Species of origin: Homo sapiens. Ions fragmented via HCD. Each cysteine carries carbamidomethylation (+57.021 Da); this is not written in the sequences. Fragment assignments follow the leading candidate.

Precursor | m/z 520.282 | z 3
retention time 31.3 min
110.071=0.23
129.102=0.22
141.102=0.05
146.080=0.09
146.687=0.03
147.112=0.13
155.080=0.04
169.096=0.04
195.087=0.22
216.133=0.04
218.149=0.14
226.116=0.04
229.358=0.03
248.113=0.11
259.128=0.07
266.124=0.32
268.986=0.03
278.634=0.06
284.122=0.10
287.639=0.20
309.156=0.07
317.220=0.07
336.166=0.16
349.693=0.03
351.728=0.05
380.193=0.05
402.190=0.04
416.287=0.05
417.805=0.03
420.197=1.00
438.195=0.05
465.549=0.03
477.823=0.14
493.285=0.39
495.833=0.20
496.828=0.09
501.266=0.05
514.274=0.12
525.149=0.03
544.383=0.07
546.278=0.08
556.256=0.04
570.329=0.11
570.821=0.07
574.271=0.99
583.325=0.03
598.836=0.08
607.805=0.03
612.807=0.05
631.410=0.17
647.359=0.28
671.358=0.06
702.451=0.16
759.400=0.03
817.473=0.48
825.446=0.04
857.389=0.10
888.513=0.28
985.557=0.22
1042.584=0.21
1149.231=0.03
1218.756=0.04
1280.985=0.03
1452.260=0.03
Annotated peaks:
imm H 110.071
y1-18 129.102
AP-28 internal 141.102
y1 147.112
PG internal 155.080
AP internal 169.096
b2 195.087
SK internal 216.133
y2 218.149
GAP internal 226.116
b3-18 248.113
b6^2+ 259.128
b3 266.124
b7-18^2+ 278.634
PAD internal 284.122
b7^2+ 287.639
PGPG internal 309.156
y3 317.220
b8^2+ 336.166
y7^2+ 351.728
b5-18 402.190
y4 416.287
b5 420.197
PGPAD internal 438.195
y10^2+ 493.285
prec-18^3+ 514.274
y5 544.383
a7 546.278
b7-18 556.256
y12^2+ 570.329
b7 574.271
y13^2+ 598.836
b14-18^2+ 612.807
y6 631.410
y14^2+ 647.359
y7 702.451
y8 817.473
b10 857.389
y9 888.513
y10 985.557
y11 1042.584
Match: HGAPGPGPADASKVVAK [99%]
PTMs: none; Bonds covered: 15 of 16; Observed mass: 1557.824 Da; Stretches of unproven order: H1-G2